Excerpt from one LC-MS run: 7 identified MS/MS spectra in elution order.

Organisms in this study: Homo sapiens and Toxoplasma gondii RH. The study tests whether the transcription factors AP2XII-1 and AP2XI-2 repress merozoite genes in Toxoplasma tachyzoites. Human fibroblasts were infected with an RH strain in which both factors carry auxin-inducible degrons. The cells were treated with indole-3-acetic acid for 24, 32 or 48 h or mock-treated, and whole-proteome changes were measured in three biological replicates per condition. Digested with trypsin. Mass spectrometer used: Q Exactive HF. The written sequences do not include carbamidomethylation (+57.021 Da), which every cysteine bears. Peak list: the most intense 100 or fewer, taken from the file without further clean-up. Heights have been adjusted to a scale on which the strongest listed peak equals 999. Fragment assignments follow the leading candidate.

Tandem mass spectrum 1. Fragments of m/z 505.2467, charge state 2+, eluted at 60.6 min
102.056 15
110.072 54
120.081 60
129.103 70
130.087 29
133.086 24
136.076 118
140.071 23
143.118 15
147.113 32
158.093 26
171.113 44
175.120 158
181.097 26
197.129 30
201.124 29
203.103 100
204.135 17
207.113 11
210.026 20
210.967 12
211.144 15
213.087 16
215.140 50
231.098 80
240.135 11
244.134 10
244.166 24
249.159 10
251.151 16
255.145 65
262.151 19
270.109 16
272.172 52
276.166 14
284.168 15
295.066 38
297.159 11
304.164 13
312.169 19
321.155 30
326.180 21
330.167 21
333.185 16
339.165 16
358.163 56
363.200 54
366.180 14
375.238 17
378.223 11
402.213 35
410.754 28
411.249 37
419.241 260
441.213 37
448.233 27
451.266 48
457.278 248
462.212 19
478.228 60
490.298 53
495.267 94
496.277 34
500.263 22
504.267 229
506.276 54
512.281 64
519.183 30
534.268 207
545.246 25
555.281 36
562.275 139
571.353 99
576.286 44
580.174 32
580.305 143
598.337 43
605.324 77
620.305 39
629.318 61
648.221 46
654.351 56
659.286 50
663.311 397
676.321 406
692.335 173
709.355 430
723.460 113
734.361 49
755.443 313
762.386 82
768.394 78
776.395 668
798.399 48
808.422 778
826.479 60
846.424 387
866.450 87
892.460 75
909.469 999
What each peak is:
y1 +R	175.120
y2 +S	262.151
y3 +W	448.233
y4 +N	562.275
y5 +N	676.321
y7 +GI	846.424
y1-NH3	158.093
y5-NH3	659.286
imm Y	136.076
Best match: YGINNWSR
Confidence: 99%
Other candidates: n/a
Modified residues: none
Intensity explained: 14%
From protein: Myb family DNA-binding domain-containing protein (BN1205_036560, V4ZFW2)
Position in protein: 26-33
Measured neutral mass: 1008.479 Da
Looks chimeric with: TEIEDFPR, charge 2, m/z 503.75; its peaks: b2 231.098, y2 272.172, y3 419.241, y4 534.268, y5 663.311, y6 776.395

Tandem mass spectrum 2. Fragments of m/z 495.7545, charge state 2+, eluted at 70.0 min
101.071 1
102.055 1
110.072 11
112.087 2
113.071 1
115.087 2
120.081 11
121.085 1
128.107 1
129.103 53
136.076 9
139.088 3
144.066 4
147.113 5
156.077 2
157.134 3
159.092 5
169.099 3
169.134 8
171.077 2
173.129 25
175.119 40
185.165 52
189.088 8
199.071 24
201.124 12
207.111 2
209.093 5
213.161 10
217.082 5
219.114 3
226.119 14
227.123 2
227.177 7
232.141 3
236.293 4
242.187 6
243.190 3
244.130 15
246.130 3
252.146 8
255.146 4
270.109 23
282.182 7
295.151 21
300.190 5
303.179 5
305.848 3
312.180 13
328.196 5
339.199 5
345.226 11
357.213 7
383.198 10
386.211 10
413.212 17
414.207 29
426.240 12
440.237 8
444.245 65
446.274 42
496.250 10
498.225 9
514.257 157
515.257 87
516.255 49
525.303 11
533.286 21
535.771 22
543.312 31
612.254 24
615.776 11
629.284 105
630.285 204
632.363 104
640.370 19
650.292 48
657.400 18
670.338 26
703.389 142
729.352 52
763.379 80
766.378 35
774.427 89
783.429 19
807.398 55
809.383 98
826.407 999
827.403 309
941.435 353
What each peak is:
y1 +R	175.119
y2 +G	232.141
y3 +L	345.226
y4 +T	446.274
y5 +W	632.363
y6 +A	703.389
y7 +A	774.427
b2 +DT	217.082
y3-NH3	328.196
b2-H2O	199.071
b3-H2O	270.109
a2	189.088
imm R-NH3	112.087
imm W	159.092
Best match: DTAAWTLGR
Confidence: 90%
Other candidates: n/a
Modified residues: none
Intensity explained: 13%
From protein: HEAT repeat-containing protein (BN1205_012790, B9PYG8)
Position in protein: 478-486
Measured neutral mass: 989.494 Da

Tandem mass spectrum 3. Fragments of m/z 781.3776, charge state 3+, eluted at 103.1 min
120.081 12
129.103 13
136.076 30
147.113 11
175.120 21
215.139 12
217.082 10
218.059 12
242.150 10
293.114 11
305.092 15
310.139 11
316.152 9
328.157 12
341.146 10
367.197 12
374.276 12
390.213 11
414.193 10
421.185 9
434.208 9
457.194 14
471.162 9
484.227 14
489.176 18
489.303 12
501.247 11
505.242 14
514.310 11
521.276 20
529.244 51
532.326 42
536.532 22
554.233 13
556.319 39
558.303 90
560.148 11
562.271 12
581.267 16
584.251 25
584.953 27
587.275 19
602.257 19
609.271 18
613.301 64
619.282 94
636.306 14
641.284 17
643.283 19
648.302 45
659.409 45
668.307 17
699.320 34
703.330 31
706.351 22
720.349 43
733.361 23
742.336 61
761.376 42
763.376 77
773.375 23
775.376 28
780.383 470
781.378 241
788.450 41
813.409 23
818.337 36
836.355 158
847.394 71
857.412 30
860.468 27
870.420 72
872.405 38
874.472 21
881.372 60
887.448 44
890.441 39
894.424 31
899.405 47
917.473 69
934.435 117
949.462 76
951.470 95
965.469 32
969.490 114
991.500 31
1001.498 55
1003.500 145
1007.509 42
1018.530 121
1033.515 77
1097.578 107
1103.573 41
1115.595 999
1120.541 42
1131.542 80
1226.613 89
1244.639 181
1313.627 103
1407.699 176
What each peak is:
y1 +K	147.113
y3 +KV	374.276
y4 +D	489.303
y6 +GL	659.409
y7 +E	788.450
y9 +TE	1018.530
y10 +P	1115.595
y10^2+	558.303
y11 +E	1244.639
y12 +Y	1407.699
b2 +CG	218.059
b3 +S	305.092
b8	836.355
y1-H2O	129.103
y10-H2O	1097.578
y11-H2O	1226.613
b5-H2O	489.176
b6-H2O	602.257
b8-H2O	818.337
precursor-H2O^3+	775.376
precursor^3+	781.378
internal-TI	215.139
internal-TD	217.082
internal-YE	293.114
internal-TDV	316.152
internal-EPTE	457.194
imm Y	136.076
Best match: CGSTTITDVYEPTEEGLDKVK
Confidence: 99%
Other candidates: n/a
Modified residues: only the fixed ones
Intensity explained: 44%
From protein: Alba 1 (BN1205_052050, B9PYK5)
Position in protein: 78-98
Measured neutral mass: 2341.111 Da

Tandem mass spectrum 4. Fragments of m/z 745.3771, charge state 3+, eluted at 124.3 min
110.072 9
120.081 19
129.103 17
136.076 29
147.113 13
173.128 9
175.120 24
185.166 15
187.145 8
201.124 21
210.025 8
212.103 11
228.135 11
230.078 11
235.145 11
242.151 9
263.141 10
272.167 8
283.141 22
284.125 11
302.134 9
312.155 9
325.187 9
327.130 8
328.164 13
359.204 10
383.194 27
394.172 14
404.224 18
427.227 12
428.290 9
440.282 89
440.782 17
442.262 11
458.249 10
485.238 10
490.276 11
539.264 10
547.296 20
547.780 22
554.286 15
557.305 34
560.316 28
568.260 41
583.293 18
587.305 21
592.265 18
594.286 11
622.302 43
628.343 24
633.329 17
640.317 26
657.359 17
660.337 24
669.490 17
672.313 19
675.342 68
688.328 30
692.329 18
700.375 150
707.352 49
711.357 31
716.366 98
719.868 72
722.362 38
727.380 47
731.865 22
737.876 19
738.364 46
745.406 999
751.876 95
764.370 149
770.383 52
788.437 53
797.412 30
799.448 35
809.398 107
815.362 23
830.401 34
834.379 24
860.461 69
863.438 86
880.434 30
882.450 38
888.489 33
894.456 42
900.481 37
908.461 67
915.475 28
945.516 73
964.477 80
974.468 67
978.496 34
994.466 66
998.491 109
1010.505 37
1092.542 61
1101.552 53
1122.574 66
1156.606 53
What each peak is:
y1 +R	175.120
y4 +ASA	404.224
y6 +GV	560.316
y7 +M[Oxidation]	707.352
y8 +G	764.370
y9 +V	863.438
y10 +T	964.477
y11 +Q	1092.542
y16^2+	751.876
b3 +AET	302.134
y8-CH4SO	700.375
y13-CH4SO	1156.606
y16-CH4SO^2+	719.868
y19-H2O^2+	908.461
b3-H2O	284.125
b4-H2O	383.194
internal-GVA	228.135
internal-PGQ	283.141
imm F	120.081
Best match: AETVALFPGQGAQTVGM[Oxidation]GVASAR
Confidence: 90%
Other candidates: n/a
Modified residues: oxidation on M17
Intensity explained: 23%
From protein: Acyl transferase domain-containing protein (BN1205_066950, V4ZJM0)
Position in protein: 177-199
Measured neutral mass: 2233.109 Da

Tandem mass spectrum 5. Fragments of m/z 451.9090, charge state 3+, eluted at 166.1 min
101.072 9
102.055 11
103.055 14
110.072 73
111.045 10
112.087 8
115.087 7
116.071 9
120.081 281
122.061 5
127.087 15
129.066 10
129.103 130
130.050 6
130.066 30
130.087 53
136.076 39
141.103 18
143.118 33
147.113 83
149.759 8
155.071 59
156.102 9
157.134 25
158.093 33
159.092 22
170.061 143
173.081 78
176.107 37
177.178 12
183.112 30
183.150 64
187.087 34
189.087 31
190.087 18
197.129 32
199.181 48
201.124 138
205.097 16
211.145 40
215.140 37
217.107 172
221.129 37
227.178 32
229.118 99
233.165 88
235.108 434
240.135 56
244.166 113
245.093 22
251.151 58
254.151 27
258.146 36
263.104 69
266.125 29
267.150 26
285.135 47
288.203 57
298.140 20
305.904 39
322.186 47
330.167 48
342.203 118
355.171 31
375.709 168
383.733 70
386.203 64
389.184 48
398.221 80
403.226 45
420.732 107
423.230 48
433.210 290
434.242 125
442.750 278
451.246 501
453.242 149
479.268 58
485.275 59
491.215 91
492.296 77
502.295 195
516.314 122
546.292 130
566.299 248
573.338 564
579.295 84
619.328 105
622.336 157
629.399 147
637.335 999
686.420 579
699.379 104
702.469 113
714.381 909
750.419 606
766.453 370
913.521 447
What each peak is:
y1 +K	147.113
y4 +GM[Oxidation]K	479.268
y4^2+	240.135
y5 +S	566.299
y6 +A	637.335
y7 +I	750.419
y7^2+	375.709
b2 +DF	263.104
b4 +LD	491.215
y1-H2O	129.103
y1-NH3	130.087
y6-CH4SO	573.338
y6-H2O	619.328
y7-CH4SO	686.420
b2-H2O	245.093
b6-H2O	699.379
a2	235.108
internal-LDI	342.203
imm F	120.081
Best match: DFLDIIASGM[Oxidation]KK
Confidence: 99%
Other candidates: n/a
Modified residues: oxidation on M10
Intensity explained: 41%
From protein: Triosephosphate isomerase (BN1205_066900, B9PMJ9)
Position in protein: 240-251
Measured neutral mass: 1352.705 Da

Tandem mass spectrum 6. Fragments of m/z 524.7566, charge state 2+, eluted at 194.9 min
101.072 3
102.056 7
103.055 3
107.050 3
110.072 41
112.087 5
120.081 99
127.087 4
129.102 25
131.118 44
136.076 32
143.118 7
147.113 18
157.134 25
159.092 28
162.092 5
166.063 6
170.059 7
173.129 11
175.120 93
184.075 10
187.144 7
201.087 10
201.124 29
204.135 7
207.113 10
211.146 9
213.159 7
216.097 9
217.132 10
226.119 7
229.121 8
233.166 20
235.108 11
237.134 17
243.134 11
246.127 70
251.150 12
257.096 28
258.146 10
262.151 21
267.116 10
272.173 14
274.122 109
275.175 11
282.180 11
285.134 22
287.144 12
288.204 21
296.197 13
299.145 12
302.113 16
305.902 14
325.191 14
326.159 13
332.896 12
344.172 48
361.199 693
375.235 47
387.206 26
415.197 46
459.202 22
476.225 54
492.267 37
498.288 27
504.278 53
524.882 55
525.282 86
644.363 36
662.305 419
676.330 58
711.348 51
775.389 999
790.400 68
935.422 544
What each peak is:
y1 +R	175.120
y2 +W	361.199
y3 +D	476.225
y4 +W	662.305
y5 +L	775.389
y6 +C	935.422
b2 +LC	274.122
b3 +L	387.206
y2-NH3	344.172
y3-NH3	459.202
a2	246.127
internal-WD	302.113
internal-LWD	415.197
imm R-NH3	112.087
imm W	159.092
Best match: LCLWDWR
Confidence: 99%
Other candidates: n/a
Modified residues: only the fixed ones
Intensity explained: 71%
From protein: WD domain, G-beta repeat-containing protein (BN1205_013630, A0A125YFJ3)
Position in protein: 195-201
Measured neutral mass: 1047.499 Da

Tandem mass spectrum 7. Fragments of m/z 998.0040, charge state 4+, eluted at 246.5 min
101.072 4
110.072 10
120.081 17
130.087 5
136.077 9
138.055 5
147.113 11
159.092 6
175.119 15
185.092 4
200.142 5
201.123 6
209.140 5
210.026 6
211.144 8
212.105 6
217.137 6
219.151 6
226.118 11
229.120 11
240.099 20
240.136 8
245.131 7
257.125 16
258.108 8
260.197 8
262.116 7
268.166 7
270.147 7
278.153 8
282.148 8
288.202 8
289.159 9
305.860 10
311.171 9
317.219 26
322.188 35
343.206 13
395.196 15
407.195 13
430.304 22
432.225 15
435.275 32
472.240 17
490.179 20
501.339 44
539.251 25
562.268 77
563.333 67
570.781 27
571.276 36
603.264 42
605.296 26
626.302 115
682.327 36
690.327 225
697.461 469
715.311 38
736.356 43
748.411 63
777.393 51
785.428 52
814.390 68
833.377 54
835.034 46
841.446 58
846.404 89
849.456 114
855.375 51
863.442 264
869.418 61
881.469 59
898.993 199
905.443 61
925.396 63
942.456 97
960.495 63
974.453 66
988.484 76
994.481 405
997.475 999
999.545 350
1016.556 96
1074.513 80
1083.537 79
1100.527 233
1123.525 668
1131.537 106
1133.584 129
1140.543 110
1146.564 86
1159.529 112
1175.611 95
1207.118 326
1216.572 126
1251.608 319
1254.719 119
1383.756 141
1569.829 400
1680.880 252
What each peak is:
y1 +K	147.113
y2 +L	260.197
y3 +G	317.219
y4 +L	430.304
y5 +A	501.339
y7 +PV	697.461
y15	1569.829
y15^2+	785.428
y16^2+ +Q	849.456
y17^2+ +V	898.993
b3 +ALH	322.188
b4 +L	435.275
b5 +Q	563.333
b7 +GQ	748.411
b8 +D	863.442
b8^2+	432.225
b9 +M	994.481
b10 +E	1123.525
b10^2+	562.268
b11^2+ +Q	626.302
b12^2+ +Q	690.327
b20^2+	1146.564
y1-NH3	130.087
y16-NH3	1680.880
b8-NH3	846.404
internal-IP	211.144
internal-EQ-H2O	240.099
internal-QQ	257.125
internal-EQ	258.108
internal-PVA	268.166
imm Q	101.072
imm H	110.072
imm F	120.081
Best match: ALHLQGQDMEQQVVFSM[Oxidation]SFVQGEESNDKIPVALGLK
Confidence: 99%
Other candidates: n/a
Modified residues: oxidation on M17
Intensity explained: 44%
From protein: Interleukin-1 beta (IL1B, P01584)
Position in protein: 144-179
Measured neutral mass: 3987.987 Da